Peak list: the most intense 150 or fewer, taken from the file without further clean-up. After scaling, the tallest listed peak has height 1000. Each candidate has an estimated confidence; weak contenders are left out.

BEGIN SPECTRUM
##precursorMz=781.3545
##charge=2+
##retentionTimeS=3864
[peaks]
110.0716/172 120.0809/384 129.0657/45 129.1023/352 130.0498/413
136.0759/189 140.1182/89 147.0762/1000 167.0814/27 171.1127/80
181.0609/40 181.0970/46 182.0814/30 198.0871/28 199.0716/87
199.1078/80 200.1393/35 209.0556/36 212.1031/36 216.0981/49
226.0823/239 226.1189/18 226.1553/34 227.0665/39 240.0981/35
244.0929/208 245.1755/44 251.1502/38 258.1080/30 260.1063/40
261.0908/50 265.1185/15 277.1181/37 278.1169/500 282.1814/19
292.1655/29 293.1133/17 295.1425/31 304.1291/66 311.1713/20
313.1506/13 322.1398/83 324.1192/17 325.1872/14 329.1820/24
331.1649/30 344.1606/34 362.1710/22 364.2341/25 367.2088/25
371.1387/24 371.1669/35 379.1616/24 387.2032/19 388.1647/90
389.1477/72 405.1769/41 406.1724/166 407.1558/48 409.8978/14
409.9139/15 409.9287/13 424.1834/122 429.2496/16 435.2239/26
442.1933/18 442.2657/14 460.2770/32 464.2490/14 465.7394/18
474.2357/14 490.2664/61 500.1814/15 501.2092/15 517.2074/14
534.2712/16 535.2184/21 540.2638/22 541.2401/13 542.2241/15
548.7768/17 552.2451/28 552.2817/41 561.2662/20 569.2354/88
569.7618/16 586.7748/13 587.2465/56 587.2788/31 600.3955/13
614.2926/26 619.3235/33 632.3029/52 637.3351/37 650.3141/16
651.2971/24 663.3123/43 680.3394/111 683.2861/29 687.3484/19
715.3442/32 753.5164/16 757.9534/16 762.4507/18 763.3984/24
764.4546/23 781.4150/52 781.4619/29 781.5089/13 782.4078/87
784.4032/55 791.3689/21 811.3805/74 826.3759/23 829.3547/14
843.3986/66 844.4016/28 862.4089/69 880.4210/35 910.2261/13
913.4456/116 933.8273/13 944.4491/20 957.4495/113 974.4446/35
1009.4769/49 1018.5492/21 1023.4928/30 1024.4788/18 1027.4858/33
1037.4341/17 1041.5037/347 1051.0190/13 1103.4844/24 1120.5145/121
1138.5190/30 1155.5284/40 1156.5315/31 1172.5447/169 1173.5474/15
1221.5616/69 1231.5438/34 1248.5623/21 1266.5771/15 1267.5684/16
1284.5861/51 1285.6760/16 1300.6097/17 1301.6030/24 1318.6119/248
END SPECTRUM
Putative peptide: ENPTYKFFEQMQ (99%)
Modifications: none
Molecular formula: C71H100N16O22S
Theoretical neutral mass: 1560.6919 Da
Error: +1.6 ppm
Matched intensity: 59%
Cleavages seen: 10 of 11
Organism: Homo sapiens
Measured neutral mass: 1560.694 Da
Matched peaks: 120.0809 -> Imm-F | 129.0657 -> y1-H2O | 130.0498 -> y1-NH3 | 136.0759 -> Imm-Y | 147.0762 -> y1 | 171.1127 -> int(PT-CO) | 181.0970 -> int(PT-H2O) | 199.1078 -> int(PT) | 212.1031 -> int(NP) | 216.0981 -> a2 | 226.0823 -> b2-H2O | 227.0665 -> b2-NH3 | 240.0981 -> int(EQ-H2O) | 244.0929 -> b2 | 258.1080 -> int(EQ) | 260.1063 -> y2-H2O | 261.0908 -> y2-NH3 | 265.1185 -> int(TY) | 277.1181 -> int(FE) | 278.1169 -> y2 | 292.1655 -> int(YK) | 295.1425 -> int(FF) | 313.1506 -> a3 | 324.1192 -> b3-NH3 | 344.1606 -> int(PTY-H2O) | 362.1710 -> int(PTY) | 388.1647 -> y3-H2O | 389.1477 -> y3-NH3 | 405.1769 -> int(FEQ) | 406.1724 -> y3 | 424.1834 -> b4-H2O | 442.1933 -> b4 | 490.2664 -> int(PTYK) | 517.2074 -> y4-H2O | 535.2184 -> y4 | 552.2451 -> y8-NH3^2 | 552.2817 -> int(KFFE) | 569.7618 -> b9-H2O^2 | 587.2465 -> b5-H2O | 637.3351 -> int(PTYKF) | 651.2971 -> y10-NH3^2 | 715.3442 -> b6-H2O | 784.4032 -> int(PTYKFF) | 829.3547 -> y6 | 862.4089 -> b7-H2O | 880.4210 -> b7 | 957.4495 -> y7 | 1009.4769 -> b8-H2O | 1027.4858 -> b8 | 1103.4844 -> y8-NH3 | 1120.5145 -> y8 | 1138.5190 -> b9-H2O | 1221.5616 -> y9 | 1266.5771 -> b10-H2O | 1267.5684 -> b10-NH3 | 1284.5861 -> b10 | 1300.6097 -> y10-H2O | 1301.6030 -> y10-H2O isotope | 1318.6119 -> y10

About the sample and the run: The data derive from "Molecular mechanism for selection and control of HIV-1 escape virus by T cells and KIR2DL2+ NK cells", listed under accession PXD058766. Organisms in this study: Homo sapiens and Human immunodeficiency virus 1. The sample: strain: CD4.221-C*12:02; material: B lymphoblastoid cells; treatment: HIV-1 NL4-3 PolV472A infection; genotype: virus Pol V472A mutant; time: 3 days post infection; extract: HLA class I peptides (W6/32 immunoprecipitation); fraction: even fraction pool. No protease digestion was performed before the peptides were measured. Instrument for these spectra: Q Exactive HF.